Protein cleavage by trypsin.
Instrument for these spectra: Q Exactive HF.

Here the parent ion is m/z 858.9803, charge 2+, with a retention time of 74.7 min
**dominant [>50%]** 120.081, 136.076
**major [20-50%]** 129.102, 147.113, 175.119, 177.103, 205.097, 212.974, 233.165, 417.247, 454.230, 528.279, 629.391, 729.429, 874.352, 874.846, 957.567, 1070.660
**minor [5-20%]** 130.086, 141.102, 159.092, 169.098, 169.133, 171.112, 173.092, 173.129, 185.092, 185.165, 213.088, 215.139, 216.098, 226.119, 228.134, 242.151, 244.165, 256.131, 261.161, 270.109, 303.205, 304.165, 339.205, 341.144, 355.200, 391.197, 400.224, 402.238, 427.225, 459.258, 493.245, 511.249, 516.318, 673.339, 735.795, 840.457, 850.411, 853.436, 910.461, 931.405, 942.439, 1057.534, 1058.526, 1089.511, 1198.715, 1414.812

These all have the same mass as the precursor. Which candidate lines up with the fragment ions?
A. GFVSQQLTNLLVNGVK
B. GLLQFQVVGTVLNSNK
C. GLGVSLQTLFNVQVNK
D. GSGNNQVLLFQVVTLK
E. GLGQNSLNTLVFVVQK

A.

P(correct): 0.90
Ions assigned: F immonium = 120.081; y1-H2O = 129.102; y1-NH3 = 130.086; y1 = 147.113; a2 = 177.103; b2 = 205.097; y3 = 303.205; b3 = 304.165; b4 = 391.197; y4-NH3 = 400.224; y4 = 417.247; y5 = 516.318; y6 = 629.391; y9 = 957.567; y10 = 1070.660; y11 = 1198.715